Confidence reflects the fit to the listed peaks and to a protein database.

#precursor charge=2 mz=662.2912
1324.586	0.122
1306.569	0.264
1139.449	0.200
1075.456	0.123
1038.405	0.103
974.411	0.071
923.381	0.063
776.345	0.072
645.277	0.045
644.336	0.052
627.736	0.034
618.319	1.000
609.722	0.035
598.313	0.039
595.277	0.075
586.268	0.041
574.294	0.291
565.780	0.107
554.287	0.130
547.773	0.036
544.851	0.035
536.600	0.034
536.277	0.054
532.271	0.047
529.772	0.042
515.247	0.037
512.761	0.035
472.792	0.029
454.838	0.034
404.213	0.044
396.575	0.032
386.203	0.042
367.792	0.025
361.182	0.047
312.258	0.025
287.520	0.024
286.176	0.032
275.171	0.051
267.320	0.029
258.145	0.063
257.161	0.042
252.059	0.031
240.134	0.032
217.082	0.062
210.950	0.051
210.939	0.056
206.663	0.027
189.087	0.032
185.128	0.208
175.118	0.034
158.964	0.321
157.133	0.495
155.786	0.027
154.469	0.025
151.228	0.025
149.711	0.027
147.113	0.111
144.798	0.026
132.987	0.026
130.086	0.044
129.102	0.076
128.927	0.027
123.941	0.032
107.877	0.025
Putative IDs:
* AITDM[Oxidation]DEQEQK (0.99)
PTMs: oxidation on M5
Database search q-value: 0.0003
From protein: Uncharacterized protein (NVIE_022620, A0A060HIW9)
Neutral mass: 1322.568 Da
Residues the ladder does not order: A1-I2, D6-E7
Ions assigned:
1324.586	0.122 ?
1306.569	0.264 ?
1139.449	0.200 y9+
1075.456	0.123 y9-CH4SO+
1038.405	0.103 y8+
974.411	0.071 y8-CH4SO+
923.381	0.063 y7+
776.345	0.072 y6+
645.277	0.045 ?
644.336	0.052 ?
627.736	0.034 ?
618.319	1.000 ?
609.722	0.035 ?
598.313	0.039 ?
595.277	0.075 ?
586.268	0.041 ?
574.294	0.291 ?
565.780	0.107 ?
554.287	0.130 ?
547.773	0.036 ?
544.851	0.035 ?
536.600	0.034 ?
536.277	0.054 ?
532.271	0.047 y4+
529.772	0.042 ?
515.247	0.037 y4-NH3+
512.761	0.035 ?
472.792	0.029 ?
454.838	0.034 ?
404.213	0.044 y3+
396.575	0.032 ?
386.203	0.042 y3-H2O+
367.792	0.025 ?
361.182	0.047 ?
312.258	0.025 ?
287.520	0.024 ?
286.176	0.032 b3+
275.171	0.051 y2+
267.320	0.029 ?
258.145	0.063 y2-NH3+
257.161	0.042 y2-H2O+
252.059	0.031 ?
240.134	0.032 ?
217.082	0.062 ?
210.950	0.051 ?
210.939	0.056 ?
206.663	0.027 ?
189.087	0.032 ?
185.128	0.208 b2+
175.118	0.034 ?
158.964	0.321 ?
157.133	0.495 a2+
155.786	0.027 ?
154.469	0.025 ?
151.228	0.025 ?
149.711	0.027 ?
147.113	0.111 y1+
144.798	0.026 ?
132.987	0.026 ?
130.086	0.044 y1-NH3+
129.102	0.076 y1-H2O+
128.927	0.027 ?
123.941	0.032 ?
107.877	0.025 ?

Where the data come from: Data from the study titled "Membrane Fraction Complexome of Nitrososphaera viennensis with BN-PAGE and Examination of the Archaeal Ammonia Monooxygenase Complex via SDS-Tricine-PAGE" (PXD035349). Sample source (organism): Nitrososphaera viennensis EN76. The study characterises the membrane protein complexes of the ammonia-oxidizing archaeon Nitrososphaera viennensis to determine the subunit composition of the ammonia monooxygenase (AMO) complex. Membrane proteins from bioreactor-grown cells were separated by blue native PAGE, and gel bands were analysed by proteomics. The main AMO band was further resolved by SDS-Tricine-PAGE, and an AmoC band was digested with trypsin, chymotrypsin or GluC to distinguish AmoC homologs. Sample details: strain: EN76; material: membrane fraction; medium: freshwater medium with ammonium chloride and pyruvate; setting: continuous bioreactor culture; extract: n-dodecyl-beta-D-maltoside solubilised membrane proteins, gel bands. Proteolysis: trypsin. Mass spectrometer used: Q Exactive HF. Multiply charged fragments may be listed at their singly charged m/z, since the data were charge-deconvoluted.